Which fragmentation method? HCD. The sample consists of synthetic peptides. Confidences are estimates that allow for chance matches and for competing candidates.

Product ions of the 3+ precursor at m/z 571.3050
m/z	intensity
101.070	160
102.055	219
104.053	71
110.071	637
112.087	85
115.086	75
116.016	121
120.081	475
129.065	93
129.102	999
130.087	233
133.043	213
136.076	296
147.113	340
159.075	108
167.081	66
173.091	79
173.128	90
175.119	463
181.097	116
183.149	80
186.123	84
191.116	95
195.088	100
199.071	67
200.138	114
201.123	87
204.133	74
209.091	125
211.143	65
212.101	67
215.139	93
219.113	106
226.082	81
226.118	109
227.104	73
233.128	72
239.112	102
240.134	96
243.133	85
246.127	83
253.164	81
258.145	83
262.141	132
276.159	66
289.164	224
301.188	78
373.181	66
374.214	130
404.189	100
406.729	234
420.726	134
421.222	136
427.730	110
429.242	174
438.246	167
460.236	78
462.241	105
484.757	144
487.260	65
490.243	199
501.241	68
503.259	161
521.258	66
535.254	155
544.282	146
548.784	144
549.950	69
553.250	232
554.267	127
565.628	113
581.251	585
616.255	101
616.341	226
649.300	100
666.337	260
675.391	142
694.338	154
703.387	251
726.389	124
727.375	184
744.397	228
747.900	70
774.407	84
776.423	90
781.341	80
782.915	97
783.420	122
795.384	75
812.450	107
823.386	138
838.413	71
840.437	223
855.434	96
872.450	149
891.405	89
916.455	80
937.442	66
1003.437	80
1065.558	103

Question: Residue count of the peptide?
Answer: 14 amino acid residues.

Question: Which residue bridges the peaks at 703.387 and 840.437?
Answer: That is a gap of 137.050, so it matches histidine (H) (residue mass 137.059).

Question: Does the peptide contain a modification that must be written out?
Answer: No modifications to list.

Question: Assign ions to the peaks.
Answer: 101.070 is Imm-Q; 102.055 is Imm-E; 110.071 is Imm-H; 112.087 is Imm-R-NH3; 120.081 is Imm-F; 175.119 is y1; 191.116 is a2; 219.113 is b2; 374.214 is y3; 420.726 is b7++; 427.730 is y7-H2O++; 484.757 is b8++; 503.259 is y4; 548.784 is b9++; 565.628 is p-NH3+++; 616.341 is y5; 675.391 is a6; 703.387 is b6; 726.389 is y6-H2O; 727.375 is y6-NH3; 744.397 is y6; 774.407 is y13-NH3++; 782.915 is y13++; 783.420 is y13++ 13C; 812.450 is a7; 840.437 is b7; 855.434 is y7-NH3; 872.450 is y7

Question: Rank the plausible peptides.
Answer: FAIRSQHQQLEQAR 0.99

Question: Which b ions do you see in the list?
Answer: b2, b6, b7, b8 and b9.

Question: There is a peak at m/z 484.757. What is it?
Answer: m/z 484.757 = b8++; the first 8 residues (FAIRSQHQ), charge 2+.